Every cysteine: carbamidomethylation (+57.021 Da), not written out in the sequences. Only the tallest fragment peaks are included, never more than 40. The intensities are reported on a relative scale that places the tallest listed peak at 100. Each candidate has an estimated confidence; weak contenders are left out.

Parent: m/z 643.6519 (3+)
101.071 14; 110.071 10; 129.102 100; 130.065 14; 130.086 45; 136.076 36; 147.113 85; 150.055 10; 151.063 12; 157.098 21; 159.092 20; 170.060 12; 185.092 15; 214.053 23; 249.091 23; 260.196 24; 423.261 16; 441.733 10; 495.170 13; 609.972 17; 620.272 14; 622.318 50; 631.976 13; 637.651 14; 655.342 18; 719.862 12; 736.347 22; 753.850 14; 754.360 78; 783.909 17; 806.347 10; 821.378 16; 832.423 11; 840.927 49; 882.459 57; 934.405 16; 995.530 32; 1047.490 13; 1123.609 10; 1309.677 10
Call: TM[Oxidation]NKEWQLKSDEYLK
Confidence in the match: 99%
Not ruled out: nothing close
Mods: oxidation on M2; Formula: C85H133N21O28S; Theoretical neutral mass: 1927.9350 Da; Mass error: -0.6 ppm; Backbone bonds with an ion: 12 of 14; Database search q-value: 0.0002; Taxon: Saccharomyces cerevisiae; Residues whose order the peaks leave open: S10-E12
What each peak is: 129.102 [y1-H2O] | 147.113 [y1] | 754.360 [y6] | 882.459 [y7] | 622.318 [prec-CH4SO+++] | 840.927 [y13++] | 130.086 [y1-NH3] | 136.076 [imm(Y)] | 995.530 [y8] | 260.196 [y2] | 249.091 [b2] | 736.347 [y6-H2O] | 159.092 [imm(W)] | 655.342 [y10++] | 783.909 [y12++] | 609.972 [y14+++] | 423.261 [y3] | 934.405 [b7] | 185.092 [b2-CH4SO] | 101.071 [imm(Q)] | 620.272 [b5] | 753.850 [b12++] | 637.651 [prec-H2O+++] | 1047.490 [b8] | 495.170 [internal-SDEY] | 719.862 [y11++] | 832.423 [y13-NH3++] | 806.347 [b6] | 1309.677 [y10] | 1123.609 [y9] | 441.733 [y7++]

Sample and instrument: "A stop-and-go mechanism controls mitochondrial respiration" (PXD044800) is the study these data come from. Source species: Saccharomyces cerevisiae. The study asks how assembly of respiratory complex IV and ATP synthase (complex V) is coordinated in yeast mitochondria, identifying the protein Mra1 as a brake on complex IV assembly. Mitochondria from wild-type and knockout yeast were analysed by complexome profiling (blue-native gel slices) and by differential label-free proteomics of triplicate mitochondrial preparations. Sample conditions: material: mitochondria. The peptides come from proteins digested with trypsin. Instrument | Orbitrap Exploris 480.